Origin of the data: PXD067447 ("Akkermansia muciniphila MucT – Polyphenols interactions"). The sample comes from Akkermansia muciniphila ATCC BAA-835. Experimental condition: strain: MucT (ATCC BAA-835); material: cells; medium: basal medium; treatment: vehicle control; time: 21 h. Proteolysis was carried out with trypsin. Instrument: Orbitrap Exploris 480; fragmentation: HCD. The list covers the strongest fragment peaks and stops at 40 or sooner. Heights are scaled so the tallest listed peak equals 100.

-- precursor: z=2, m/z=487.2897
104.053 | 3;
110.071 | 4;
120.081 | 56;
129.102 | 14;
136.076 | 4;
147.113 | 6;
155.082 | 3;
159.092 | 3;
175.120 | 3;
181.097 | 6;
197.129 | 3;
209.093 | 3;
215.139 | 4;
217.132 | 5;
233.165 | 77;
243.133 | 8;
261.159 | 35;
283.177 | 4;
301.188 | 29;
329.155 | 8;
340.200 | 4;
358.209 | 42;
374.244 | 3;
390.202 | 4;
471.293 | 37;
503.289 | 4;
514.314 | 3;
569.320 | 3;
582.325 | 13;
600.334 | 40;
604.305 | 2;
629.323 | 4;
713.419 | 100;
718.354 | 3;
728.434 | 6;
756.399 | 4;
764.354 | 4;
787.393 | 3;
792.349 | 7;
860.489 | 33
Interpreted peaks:
713.419	y7
233.165	a2
120.081	immonium F
358.209	y4
600.334	y6
471.293	y5
261.159	b2
860.489	y8
301.188	y3
129.102	y1-18
582.325	y6-18
243.133	internal IE
147.113	y1
215.139	internal IE-28
283.177	y3-18
390.202	internal FIE
340.200	y4-18
503.289	b4
155.082	internal GP
374.244	b3
Possible identities:
  LFIELGPGK (99%)
Monoisotopic mass: 972.5644 Da; Error: +0.4 ppm; Matched intensity: 87%; Bonds covered: 7 of 8; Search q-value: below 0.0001; Organism: Akkermansia muciniphila; Residues whose order the peaks leave open: P7-G8